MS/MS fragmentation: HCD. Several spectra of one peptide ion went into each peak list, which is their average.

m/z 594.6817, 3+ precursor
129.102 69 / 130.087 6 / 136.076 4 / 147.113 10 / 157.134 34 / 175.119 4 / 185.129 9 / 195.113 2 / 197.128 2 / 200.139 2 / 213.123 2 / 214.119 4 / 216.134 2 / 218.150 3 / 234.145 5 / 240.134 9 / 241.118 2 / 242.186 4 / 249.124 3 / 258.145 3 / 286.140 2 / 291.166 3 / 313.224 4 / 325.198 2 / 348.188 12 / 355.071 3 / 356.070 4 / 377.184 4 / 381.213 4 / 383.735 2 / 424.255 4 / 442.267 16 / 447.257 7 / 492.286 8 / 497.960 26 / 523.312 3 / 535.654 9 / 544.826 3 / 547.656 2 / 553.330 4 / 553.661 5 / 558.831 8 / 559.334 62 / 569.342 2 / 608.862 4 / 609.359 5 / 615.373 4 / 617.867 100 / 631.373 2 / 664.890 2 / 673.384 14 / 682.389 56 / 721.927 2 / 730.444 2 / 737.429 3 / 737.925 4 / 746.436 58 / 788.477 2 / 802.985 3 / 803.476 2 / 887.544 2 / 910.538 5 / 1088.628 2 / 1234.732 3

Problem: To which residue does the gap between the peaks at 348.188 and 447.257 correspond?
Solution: Observed difference: 99.069. Matching residue: valine (V). Residue mass: 99.068.

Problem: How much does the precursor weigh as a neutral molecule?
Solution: Subtract 1.00728 from the m/z and multiply the result by 3: 1781.023 Da.

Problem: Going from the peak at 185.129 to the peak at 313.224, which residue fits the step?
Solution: The step is 128.095; lysine (K) has residue mass 128.095 and matches it.

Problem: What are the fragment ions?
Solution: 147.113 y1, 234.145 y2, 291.166 y3, 348.188 y4, 447.257 y5, 631.373 y7, 730.444 y8, 185.129 b2, 313.224 b3, 442.267 b4, 746.436 b14 2+, 129.102 y1-H2O, 130.087 y1-NH3, 216.134 y2-H2O, 910.538 y10-CH4SO, 424.255 b4-H2O, 213.123 b4-NH3 2+, 887.544 b8-H2O, 737.429 b14-H2O 2+, 737.925 b14-NH3 2+, 157.134 a2, 214.119 int VGG

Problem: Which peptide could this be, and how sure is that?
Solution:
1. ALKEPA[Trimethyl]RPM[Oxidation]VAIVGGSK (98%)

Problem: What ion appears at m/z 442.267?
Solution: The ion b4 accounts for m/z 442.267: the first 4 residues (ALKE), charge 1+.

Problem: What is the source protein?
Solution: Phosphoglycerate kinase (pgk, P0A799), residues 177 to 193.